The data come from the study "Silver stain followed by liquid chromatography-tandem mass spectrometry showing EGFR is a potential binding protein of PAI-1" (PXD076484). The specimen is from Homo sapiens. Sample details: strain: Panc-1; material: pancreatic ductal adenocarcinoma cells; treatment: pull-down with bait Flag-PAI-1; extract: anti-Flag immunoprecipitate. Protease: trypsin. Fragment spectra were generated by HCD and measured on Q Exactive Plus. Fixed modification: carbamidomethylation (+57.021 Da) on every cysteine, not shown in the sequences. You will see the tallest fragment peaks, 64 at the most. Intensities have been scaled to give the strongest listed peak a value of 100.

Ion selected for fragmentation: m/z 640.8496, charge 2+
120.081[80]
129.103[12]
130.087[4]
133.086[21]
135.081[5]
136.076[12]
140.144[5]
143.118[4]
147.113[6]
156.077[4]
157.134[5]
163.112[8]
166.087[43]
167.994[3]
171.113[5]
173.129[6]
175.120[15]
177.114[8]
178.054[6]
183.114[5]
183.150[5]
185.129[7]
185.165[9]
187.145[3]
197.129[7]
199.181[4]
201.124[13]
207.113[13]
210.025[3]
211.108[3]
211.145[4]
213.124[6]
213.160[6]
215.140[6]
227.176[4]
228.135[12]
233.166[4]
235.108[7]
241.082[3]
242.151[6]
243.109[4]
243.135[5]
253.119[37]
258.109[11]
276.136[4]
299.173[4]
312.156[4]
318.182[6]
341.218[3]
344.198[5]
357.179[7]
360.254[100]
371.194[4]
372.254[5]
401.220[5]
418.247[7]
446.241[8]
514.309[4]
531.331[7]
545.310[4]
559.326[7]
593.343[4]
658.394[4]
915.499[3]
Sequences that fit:
1. LGFAGLVQEISF (confidence 99%)
Calculated monoisotopic mass: 1279.6812 Da; Precursor mass error: +2.7 ppm; Matched intensity: 38%; Bond coverage: 8 of 11; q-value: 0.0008; Peptide ends: one end was not made by the enzyme
Peak identities: 120.081 immonium F, 143.118 a2, 166.087 y1, 171.113 b2, 235.108 y2-18, 242.151 internal-AGL, 253.119 y2, 276.136 internal-GFA, 318.182 b3, 341.218 internal-LVQ, 357.179 internal-VQE, 371.194 internal-QEI, 418.247 a5, 446.241 b5, 531.331 a6, 559.326 b6, 658.394 b7, 915.499 b9